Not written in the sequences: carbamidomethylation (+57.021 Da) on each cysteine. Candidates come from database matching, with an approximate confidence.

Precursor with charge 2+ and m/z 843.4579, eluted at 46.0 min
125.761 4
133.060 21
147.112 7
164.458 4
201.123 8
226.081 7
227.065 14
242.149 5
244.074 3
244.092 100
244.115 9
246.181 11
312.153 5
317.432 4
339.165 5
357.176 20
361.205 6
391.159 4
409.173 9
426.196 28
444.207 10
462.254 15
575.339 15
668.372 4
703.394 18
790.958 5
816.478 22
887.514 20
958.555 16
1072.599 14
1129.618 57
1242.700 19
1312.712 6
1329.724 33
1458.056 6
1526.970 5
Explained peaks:
  147.112 y1
  246.181 y2
  361.205 y3
  462.254 y4
  575.339 y5
  703.394 y6
  816.478 y7
  887.514 y8
  958.555 y9
  1072.599 y10
  1129.618 y11
  1242.700 y12
  1329.724 y13
  244.092 b2
  357.176 b3
  444.207 b4
  1312.712 y13-NH3
  226.081 b2-H2O
  227.065 b2-NH3
  339.165 b3-H2O
  426.196 b4-H2O
  201.123 int LS
  242.149 int QL
Best candidate: DQLSLGNAALQITDVK
Match confidence: 99%
Precursor mass error: +1.0 ppm
Intensity explained: 85%
Cleavages seen: 14 of 15
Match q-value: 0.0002
From protein: Programmed cell death 1 ligand 1 (CD274, Q9NZQ7)
Measured neutral mass: 1684.901 Da

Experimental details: In terms of species, the sample is from Homo sapiens. CD4 T cells lysed in Triton buffer; anti-PKCθ immunoprecipitation on protein G beads; 1D SDS-PAGE, 6 gel regions in-gel trypsin digested; nanoLC C18 40 cm, Q Exactive Plus DDA top10 HCD; fractions merged in search. Experimental condition: material: primary CD4 T cells; extract: anti-PKCθ immunoprecipitation. The sample was digested using trypsin.